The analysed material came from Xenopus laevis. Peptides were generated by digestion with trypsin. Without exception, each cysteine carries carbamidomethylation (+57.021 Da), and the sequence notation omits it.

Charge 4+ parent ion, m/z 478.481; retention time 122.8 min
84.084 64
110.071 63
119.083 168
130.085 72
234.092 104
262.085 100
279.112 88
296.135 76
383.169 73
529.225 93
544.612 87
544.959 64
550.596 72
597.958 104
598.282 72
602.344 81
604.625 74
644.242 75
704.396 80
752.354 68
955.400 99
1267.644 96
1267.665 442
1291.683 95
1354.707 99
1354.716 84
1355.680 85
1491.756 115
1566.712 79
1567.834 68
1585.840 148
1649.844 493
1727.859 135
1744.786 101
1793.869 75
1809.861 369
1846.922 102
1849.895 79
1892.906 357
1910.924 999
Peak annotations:
84.084  immonium K-NH3
110.071  immonium H
130.085  y1-NH3
234.092  a2
262.085  b2
279.112  b5++
296.135  int GTH
383.169  int GTHS
550.596  y14+++
644.242  b6
704.396  y6
1267.644  y10
1354.707  y11
1491.756  y12
1566.712  b13
1649.844  y14
1809.861  y15
Proposed sequence: TCGTHSPYM[Oxidation]RPVYPTK - 0.90
PTMs: oxidation on M9
Bond coverage: 7 of 15
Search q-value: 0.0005
Neutral mass: 1909.895 Da
Residues whose order the peaks leave open: G3-T4, P7-R10, P11-Y13, P14-K16